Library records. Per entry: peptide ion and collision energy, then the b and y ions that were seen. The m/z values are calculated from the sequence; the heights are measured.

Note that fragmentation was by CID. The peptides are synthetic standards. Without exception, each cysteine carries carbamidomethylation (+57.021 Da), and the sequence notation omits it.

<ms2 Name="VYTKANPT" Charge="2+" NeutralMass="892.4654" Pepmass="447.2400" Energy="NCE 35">
<mz>631.341 263.139 677.362 217.118 364.187 387.711 794.404 530.293 397.706 402.198</mz>
<ab>1000 370 110 100 50 50 50 40 20 10</ab>
<assignment>"y6+" "b2+" "b6+" "y2+" "b3+" "b7++" "y7+" "y5+" "y7++" "y4+"</assignment>
</ms2>

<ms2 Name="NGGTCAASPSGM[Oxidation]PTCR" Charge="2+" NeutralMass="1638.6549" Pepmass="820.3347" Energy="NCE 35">
<mz>921.392 1008.424 533.250 1079.461 1107.419 763.313 737.307 1150.498 719.278 632.246 706.292 734.802 655.768 1310.529 680.285 561.209 903.362 1465.550 330.141 335.150 490.171</mz>
<ab>1000 770 430 290 180 160 150 150 130 90 90 70 50 50 40 30 30 30 20 20 20</ab>
<assignment>"y8+" "y9+" "y4+" "y10+" "b12+" "y15++" "y6+" "y11+" "b8+" "b7+" "y13++" "y14++" "y12++" "y12+" "y5+" "b6+" "b10+" "b15+" "b4+" "y2+" "b5+"</assignment>
</ms2>

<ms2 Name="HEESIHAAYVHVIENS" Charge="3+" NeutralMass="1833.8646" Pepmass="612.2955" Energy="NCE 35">
<mz>808.397 743.875 687.333 367.167 865.418 637.799 402.685 438.204 569.270 519.736 596.267 1031.516 462.219 849.410 220.093 349.135 698.347 733.326 784.889 797.415 960.479 1137.532 267.109 396.151 551.780 561.288 1102.553 875.401</mz>
<ab>1000 980 460 400 380 360 300 180 160 140 100 100 80 80 60 60 60 60 60 60 60 60 40 40 40 40 40 20</ab>
<assignment>"b14++" "b13++" "b12++" "b6++" "b15++" "b11++" "b7++" "b8++" "b10++" "b9++" "b5+" "y9+" "y4+" "y15++" "y2+" "y3+" "y6+" "b6+" "y14++" "y7+" "y8+" "b10+" "b2+" "b3+" "y10++" "y5+" "y10+" "b8+"</assignment>
</ms2>

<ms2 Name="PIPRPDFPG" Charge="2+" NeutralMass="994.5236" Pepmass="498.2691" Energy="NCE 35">
<mz>785.394 211.144 823.446 393.201 460.753 173.092 676.378 320.160 412.227 464.298 532.240</mz>
<ab>1000 240 90 80 50 40 30 20 20 10 10</ab>
<assignment>"y7+" "b2+" "b7+" "y7++" "b8++" "y2+" "b6+" "y3+" "b7++" "b4+" "y5+"</assignment>
</ms2>